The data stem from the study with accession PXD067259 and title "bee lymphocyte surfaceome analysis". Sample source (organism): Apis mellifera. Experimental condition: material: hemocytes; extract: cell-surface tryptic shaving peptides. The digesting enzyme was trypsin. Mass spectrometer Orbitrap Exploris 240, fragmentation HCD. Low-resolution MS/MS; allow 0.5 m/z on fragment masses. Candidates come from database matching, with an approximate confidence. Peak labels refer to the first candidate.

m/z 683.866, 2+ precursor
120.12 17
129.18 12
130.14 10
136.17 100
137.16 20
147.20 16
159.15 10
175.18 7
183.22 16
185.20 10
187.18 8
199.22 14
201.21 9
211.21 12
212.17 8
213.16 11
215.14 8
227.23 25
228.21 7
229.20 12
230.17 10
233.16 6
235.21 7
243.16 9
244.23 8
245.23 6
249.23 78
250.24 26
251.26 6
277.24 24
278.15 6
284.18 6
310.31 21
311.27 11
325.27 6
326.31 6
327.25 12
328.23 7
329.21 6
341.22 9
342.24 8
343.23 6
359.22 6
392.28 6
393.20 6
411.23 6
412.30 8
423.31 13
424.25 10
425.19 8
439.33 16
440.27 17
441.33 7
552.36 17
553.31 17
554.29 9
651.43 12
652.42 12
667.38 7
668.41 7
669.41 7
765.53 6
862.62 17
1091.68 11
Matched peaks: 147.20 (y1 +K); 310.31 (y2 +Y); 423.31 (y3 +L); 552.36 (y4 +E); 651.43 (y5 +V); 277.24 (b2 +YI); 392.28 (b3 +D); 129.18 (y1-H2O); 249.23 (a2)
Top hit: YIDNPIVELYK
Certainty: confident
Lower-ranked matches: nothing close
PTMs: none
Chemical formula: C65H99N13O19
Source protein: Hypoxia up-regulated protein 1 (LOC551763, A0A7M7R7W3)
Position in protein: 102-112
Neutral mass: 1365.717 Da
Order taken from the database: Y1-I2, N4-I6